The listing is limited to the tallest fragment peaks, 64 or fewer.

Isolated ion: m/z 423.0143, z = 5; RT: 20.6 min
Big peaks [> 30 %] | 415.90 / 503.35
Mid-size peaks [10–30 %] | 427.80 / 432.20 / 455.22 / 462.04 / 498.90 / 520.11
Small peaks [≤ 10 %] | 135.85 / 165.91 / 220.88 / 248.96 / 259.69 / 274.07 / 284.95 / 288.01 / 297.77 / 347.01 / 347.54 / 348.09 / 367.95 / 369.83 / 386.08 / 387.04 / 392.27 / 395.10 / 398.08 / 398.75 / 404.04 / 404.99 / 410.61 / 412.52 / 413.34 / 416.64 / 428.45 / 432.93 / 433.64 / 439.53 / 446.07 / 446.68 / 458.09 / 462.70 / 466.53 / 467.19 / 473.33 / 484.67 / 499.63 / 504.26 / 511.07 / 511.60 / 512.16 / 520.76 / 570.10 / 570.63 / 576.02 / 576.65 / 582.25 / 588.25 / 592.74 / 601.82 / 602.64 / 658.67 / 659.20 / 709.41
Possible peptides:
  TFHPLRSEAYNTFSERR | secure, 99%
Mods: none
Chemical formula: C93H139N29O28
Monoisotopic mass: 2110.0344 Da
Matched intensity: 12%
Cleavages seen: 3 of 16
Measured neutral mass: 2110.035 Da
Annotation:
m/z 386.08: b3+
m/z 387.04: b3+ M+1
m/z 455.22: y7++ or a4+
m/z 520.11: b9++
m/z 601.82: b10++

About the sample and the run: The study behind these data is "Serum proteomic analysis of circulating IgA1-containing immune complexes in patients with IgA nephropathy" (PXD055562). Sampled organism(s): Homo sapiens. The digestion used trypsin. Instrument | LTQ Orbitrap Velos. Low-resolution MS/MS; allow 0.5 m/z on fragment masses.